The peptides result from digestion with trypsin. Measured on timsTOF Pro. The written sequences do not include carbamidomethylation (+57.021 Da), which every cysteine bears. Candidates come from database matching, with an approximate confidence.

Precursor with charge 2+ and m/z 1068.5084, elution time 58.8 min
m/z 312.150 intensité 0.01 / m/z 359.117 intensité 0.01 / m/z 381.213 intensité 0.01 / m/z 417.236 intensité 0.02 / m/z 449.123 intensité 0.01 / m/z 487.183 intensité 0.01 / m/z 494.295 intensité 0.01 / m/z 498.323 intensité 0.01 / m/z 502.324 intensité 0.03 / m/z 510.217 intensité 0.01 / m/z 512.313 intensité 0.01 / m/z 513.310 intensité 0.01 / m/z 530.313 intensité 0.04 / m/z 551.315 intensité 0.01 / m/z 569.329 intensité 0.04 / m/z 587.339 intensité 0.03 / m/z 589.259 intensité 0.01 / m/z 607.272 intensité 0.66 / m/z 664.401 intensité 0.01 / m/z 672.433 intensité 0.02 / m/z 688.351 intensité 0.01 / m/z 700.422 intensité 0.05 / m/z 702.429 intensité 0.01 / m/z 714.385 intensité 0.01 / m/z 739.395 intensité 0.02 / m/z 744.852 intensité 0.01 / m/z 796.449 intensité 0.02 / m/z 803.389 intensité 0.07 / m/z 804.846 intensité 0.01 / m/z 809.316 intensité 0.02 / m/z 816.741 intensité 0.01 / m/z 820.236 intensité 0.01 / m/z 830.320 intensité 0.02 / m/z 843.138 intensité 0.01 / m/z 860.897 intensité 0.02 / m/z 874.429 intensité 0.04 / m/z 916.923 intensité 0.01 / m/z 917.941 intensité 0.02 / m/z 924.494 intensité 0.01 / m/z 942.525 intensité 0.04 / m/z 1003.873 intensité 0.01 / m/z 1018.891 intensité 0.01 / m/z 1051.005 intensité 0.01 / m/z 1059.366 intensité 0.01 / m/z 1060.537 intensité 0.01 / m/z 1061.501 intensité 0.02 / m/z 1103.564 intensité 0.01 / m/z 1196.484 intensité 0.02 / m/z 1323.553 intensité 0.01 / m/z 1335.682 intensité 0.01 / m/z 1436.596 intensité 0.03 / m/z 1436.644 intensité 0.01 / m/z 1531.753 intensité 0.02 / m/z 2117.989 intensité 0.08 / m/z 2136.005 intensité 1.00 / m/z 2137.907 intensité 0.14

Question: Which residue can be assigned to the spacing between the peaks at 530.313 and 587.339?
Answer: For a gap of 57.026, the match is glycine (G), with residue mass 57.021.

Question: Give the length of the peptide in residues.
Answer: The peptide is 19 residues long.

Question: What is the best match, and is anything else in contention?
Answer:
  TTTLLGINQCCAPVPESM[Oxidation]K, probability 0.99

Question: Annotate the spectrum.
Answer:
- y_4, 510.217
- y_5, 607.272
- y_7, 803.389
- y_8, 874.429
- y_12, 1436.596
- y_16(2+), 916.923
- b_4, 417.236
- b_5, 530.313
- b_6, 587.339
- b_7, 700.422
- b_9, 942.525
- y_5-H2O, 589.259
- y_7-CH4SO, 739.395
- b_5-H2O, 512.313
- b_6-H2O, 569.329
- b_8-H2O, 796.449
- b_9-H2O, 924.494
- a_5, 502.324
- precursor, 2136.005
- int QCC, 449.123